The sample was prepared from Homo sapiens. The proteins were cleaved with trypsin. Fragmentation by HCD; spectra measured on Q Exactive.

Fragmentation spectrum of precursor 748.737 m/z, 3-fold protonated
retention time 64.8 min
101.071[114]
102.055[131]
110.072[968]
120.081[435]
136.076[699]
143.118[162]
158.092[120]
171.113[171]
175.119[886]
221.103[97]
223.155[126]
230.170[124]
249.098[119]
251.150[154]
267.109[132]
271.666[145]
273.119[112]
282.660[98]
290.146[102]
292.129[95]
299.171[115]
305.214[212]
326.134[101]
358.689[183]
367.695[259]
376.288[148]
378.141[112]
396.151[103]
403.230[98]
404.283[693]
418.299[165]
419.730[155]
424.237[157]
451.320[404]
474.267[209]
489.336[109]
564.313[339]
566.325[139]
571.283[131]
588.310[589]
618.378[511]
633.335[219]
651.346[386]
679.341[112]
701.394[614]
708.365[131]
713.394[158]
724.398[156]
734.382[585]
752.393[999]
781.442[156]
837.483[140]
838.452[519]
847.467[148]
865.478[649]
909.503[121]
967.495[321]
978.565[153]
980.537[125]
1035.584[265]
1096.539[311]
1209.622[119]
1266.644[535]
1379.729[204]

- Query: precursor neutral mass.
  The calculation (m/z − 1.00728) × 3 returns 2243.189 Da.

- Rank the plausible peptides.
  (tmtpro)-VC(cam)STLLGLEEHLNALDR [very strong]

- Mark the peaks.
  175.119 (y1) | 290.146 (y2) | 403.230 (y3) | 474.267 (y4) | 588.310 (y5) | 701.394 (y6) | 838.452 (y7) | 419.730 (y7++) | 967.495 (y8) | 1096.539 (y9) | 1209.622 (y10) | 1266.644 (y11) | 1379.729 (y12) | 404.283 (b1) | 564.313 (b2) | 651.346 (b3) | 752.393 (b4) | 865.478 (b5) | 978.565 (b6) | 1035.584 (b7) | 158.092 (y1-NH3) | 273.119 (y2-NH3) | 571.283 (y5-NH3) | 633.335 (b3-H2O) | 734.382 (b4-H2O) | 847.467 (b5-H2O) | 376.288 (a1) | 724.398 (a4) | 837.483 (a5) | 143.118 (int LG-CO) | 171.113 (int LG) | 223.155 (int HL-CO) | 249.098 (int EH-H2O) | 251.150 (int HL) | 267.109 (int EH) | 299.171 (int LNA) | 378.141 (int EEH-H2O) | 396.151 (int EEH) | 102.055 (immonium E) | 110.072 (immonium H) | 305.214 (tag ion)

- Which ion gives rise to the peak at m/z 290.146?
  The peak at m/z 290.146 comes from y2, that is, the last 2 residues (DR), charge 1+.

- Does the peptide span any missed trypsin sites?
  Missed cleavages: none.

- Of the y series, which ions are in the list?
  y1, y2, y3, y4, y5, y6, y7, y8, y9, y10, y11 and y12.